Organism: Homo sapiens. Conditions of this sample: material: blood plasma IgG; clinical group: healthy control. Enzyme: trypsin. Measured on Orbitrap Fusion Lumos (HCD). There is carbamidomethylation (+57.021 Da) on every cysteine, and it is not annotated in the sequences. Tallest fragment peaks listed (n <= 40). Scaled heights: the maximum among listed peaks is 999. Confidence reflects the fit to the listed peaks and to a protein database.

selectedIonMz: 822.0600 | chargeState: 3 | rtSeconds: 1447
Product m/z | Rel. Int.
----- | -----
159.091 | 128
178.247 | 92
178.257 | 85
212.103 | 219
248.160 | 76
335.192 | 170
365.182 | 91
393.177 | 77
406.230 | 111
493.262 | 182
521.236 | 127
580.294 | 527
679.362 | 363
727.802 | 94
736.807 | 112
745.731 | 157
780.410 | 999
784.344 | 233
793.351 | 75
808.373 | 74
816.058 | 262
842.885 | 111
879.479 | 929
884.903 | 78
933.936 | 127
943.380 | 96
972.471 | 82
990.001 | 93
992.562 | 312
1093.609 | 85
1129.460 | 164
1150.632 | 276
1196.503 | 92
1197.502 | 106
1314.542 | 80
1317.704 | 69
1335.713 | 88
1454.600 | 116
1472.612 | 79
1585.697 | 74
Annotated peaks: y2 (248.160); y3 (335.192); y4 (406.230); y5 (493.262); y6 (580.294); y7 (679.362); y8 (780.410); y9 (879.479); y10 (992.562); y11 (1093.609); y12 (1150.632); y14 (1335.713); b8 (943.380); b9 (1129.460); b11 (1314.542); b13 (1472.612); b13(2+) (736.807); b14 (1585.697); b14(2+) (793.351); b15(2+) (842.885); y14-H2O (1317.704); b13-H2O (1454.600); b13-H2O(2+) (727.802); b14-H2O(2+) (784.344); b16-NH3(2+) (884.903); b17-H2O(2+) (933.936); precursor-H2O(3+) (816.058); Imm-W (159.091)
Match: DTAMFFAHWGQGTLVTVSSASTK + a sodium ion in place of a proton (+21.982 Da) (site open) (high)